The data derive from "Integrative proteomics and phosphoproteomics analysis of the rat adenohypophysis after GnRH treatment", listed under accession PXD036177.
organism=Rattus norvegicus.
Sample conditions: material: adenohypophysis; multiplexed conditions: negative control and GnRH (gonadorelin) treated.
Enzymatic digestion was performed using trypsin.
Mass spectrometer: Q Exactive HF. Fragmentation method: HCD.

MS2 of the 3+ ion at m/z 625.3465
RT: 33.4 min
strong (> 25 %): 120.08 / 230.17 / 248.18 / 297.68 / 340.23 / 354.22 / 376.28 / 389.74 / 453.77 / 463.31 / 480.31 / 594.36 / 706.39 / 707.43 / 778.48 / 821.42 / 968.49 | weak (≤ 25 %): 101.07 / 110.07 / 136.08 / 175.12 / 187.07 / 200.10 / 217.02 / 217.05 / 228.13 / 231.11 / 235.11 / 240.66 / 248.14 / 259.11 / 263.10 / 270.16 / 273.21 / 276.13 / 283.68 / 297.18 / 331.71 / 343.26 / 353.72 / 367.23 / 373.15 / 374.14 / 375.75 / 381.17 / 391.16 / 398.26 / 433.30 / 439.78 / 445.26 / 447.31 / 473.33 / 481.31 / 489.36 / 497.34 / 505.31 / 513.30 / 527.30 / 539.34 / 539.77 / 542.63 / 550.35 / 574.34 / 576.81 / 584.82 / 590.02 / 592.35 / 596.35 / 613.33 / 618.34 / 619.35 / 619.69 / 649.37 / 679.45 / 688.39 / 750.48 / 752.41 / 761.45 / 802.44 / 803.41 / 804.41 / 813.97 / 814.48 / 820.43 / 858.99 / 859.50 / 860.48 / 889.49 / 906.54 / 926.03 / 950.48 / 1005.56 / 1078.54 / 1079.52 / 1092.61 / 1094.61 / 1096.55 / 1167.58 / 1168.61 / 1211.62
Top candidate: (+229.16)-LHNLAQFDGGESK(+229.16)
Reliability: 99%
Chemical formula: C77[13C]8H134N20[15N]2O25
Mass error: +4.1 ppm
Share of listed intensity explained: 71%
Bonds covered: 12 of 12
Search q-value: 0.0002
Matched peaks:
- 376.28: y1+
- 463.31: y2+
- 592.35: y3+
- 649.37: y4+
- 706.39: y5+
- 821.42: y6+
- 968.49: y7+
- 1096.55: y8+
- 1167.58: y9+
- 343.26: b1+
- 480.31: b2+
- 240.66: b2++
- 594.36: b3+
- 297.68: b3++
- 354.22: b4++
- 778.48: b5+
- 389.74: b5++
- 906.54: b6+
- 453.77: b6++
- 527.30: b7++
- 584.82: b8++
- 613.33: b9++
- 574.34: y3-H2O+
- 688.39: y5-H2O+
- 803.41: y6-H2O+
- 950.48: y7-H2O+
- 1078.54: y8-H2O+
- 1079.52: y8-NH3+
- 539.77: y8-H2O++
- 761.45: b5-NH3+
- 445.26: b6-NH3++
- 619.35: precursor-H2O+++
- 187.07: int. GE
- 200.10: int. AQ
- 228.13: int. NL
- 235.11: int. FD-CO
- 248.14: int. QF-CO
- 263.10: int. FD
- 276.13: int. QF
- 391.16: int. QFD
- 101.07: imm(Q)
- 110.07: imm(H)
- 120.08: imm(F)
- 230.17: intact tag